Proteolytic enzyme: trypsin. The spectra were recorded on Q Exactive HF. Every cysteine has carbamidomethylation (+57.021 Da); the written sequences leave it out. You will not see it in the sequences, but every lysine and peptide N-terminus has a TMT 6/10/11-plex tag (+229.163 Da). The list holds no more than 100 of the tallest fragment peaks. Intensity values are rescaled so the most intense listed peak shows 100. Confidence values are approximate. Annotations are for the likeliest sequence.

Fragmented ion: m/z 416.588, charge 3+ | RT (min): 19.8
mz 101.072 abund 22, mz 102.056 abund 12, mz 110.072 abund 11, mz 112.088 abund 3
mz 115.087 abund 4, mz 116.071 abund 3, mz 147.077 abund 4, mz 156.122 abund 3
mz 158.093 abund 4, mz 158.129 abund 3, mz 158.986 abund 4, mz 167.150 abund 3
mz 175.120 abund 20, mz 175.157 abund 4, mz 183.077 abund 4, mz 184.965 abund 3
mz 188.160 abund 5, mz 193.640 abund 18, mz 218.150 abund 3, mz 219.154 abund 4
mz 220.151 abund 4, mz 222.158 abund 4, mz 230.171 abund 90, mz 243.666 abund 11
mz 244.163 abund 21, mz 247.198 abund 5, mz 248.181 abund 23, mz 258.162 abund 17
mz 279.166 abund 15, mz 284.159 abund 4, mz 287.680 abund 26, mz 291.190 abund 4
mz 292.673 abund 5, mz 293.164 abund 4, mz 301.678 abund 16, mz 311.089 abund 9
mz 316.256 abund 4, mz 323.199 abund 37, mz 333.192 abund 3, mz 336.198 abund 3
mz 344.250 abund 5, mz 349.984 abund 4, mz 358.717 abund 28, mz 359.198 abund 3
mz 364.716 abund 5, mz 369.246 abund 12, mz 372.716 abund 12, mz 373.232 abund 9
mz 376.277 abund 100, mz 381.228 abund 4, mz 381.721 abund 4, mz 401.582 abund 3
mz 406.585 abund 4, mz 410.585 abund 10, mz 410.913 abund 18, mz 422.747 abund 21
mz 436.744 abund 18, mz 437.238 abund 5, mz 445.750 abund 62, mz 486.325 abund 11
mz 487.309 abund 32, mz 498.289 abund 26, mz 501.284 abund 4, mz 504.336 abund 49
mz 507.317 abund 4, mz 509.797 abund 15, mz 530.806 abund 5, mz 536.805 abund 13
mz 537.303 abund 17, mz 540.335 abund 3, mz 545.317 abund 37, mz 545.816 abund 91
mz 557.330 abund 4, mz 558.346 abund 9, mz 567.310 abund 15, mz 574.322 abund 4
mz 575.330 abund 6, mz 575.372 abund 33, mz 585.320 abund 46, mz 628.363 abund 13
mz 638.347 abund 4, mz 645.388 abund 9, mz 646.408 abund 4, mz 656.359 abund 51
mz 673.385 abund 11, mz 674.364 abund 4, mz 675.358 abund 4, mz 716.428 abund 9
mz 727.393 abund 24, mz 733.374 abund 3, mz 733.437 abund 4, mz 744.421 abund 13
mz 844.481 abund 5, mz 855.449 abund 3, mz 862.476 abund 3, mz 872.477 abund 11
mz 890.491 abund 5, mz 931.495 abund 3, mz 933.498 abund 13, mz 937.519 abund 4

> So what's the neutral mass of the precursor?
Result 1246.742 Da; calc: (m/z − 1.00728) × 3.

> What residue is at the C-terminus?
K = lysine.

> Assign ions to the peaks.
376.28 y_1 | 504.34 y_2 | 575.37 y_3 | 646.41 y_4 | 733.44 y_5 | 193.64 b_1^2 | 258.16 b_2^2 | 301.68 b_3^2 | 673.39 b_4 | 744.42 b_5 | 372.72 b_5^2 | 872.48 b_6 | 436.74 b_6^2 | 486.33 y_2-H2O | 487.31 y_2-NH3 | 558.35 y_3-NH3 | 844.48 y_6-H2O | 498.29 b_2-NH3 | 585.32 b_3-NH3 | 292.67 b_3-H2O^2 | 293.16 b_3-NH3^2 | 656.36 b_4-NH3 | 727.39 b_5-NH3 | 855.45 b_6-NH3 | 645.39 a_4 | 716.43 a_5 | 410.59 precursor-H2O^3 | 410.91 precursor-NH3^3 | 101.07 immonium Q | 102.06 immonium E | 112.09 immonium R-NH3 | 230.17 cleaved tag

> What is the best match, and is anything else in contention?
RESAAQK, 99%

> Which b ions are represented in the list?
b1, b2, b3, b4, b5 and b6.

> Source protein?
Ribonuclease pancreatic (Rnase1, P00683), residues 26 to 32 (not unique: other genes encoding it, 1).